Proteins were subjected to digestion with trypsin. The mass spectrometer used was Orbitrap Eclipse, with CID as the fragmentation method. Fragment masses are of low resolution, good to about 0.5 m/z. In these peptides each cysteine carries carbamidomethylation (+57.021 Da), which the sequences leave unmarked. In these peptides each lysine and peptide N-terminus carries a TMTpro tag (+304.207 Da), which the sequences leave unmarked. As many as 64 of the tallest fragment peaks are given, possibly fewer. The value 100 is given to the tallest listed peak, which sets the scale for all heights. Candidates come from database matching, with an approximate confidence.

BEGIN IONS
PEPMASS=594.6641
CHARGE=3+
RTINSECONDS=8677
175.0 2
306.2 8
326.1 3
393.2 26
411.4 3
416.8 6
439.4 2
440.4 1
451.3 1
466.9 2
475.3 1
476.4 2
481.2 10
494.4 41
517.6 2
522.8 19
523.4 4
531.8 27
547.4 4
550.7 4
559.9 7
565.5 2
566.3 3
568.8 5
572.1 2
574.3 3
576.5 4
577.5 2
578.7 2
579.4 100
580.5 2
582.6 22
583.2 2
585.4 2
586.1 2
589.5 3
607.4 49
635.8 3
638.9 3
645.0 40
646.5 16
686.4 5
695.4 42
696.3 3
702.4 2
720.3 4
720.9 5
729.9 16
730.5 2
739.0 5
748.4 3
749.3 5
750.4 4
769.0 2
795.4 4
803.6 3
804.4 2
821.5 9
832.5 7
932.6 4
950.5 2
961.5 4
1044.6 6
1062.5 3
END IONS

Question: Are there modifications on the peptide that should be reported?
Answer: No, none to report.

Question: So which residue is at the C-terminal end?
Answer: The residue is arginine (R).

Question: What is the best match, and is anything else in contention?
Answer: LEVWETLLTSMR
Confidence in the match: 0.99

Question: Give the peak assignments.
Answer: 306.2 [y2], 393.2 [y3], 411.4 [y7++], 481.2 [b5++], 494.4 [y4], 522.8 [b6-H2O++], 531.8 [b6++], 547.4 [b2], 559.9 [y9-H2O++], 568.8 [y9++], 579.4 [b7-H2O++], 607.4 [y5], 645.0 [b8++], 646.5 [b3], 686.4 [b9-H2O++], 695.4 [b9++], 729.9 [b10-H2O++], 739.0 [b10++], 795.4 [b11-H2O++], 821.5 [y7], 832.5 [b4], 932.6 [y8-H2O], 950.5 [y8], 961.5 [b5], 1044.6 [b6-H2O], 1062.5 [b6]

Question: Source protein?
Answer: Aryl-hydrocarbon-interacting protein-like 1 (Aipl1, Q924K1), residues 69 to 80.

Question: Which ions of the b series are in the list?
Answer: b2, b3, b4, b5, b6, b8, b9 and b10.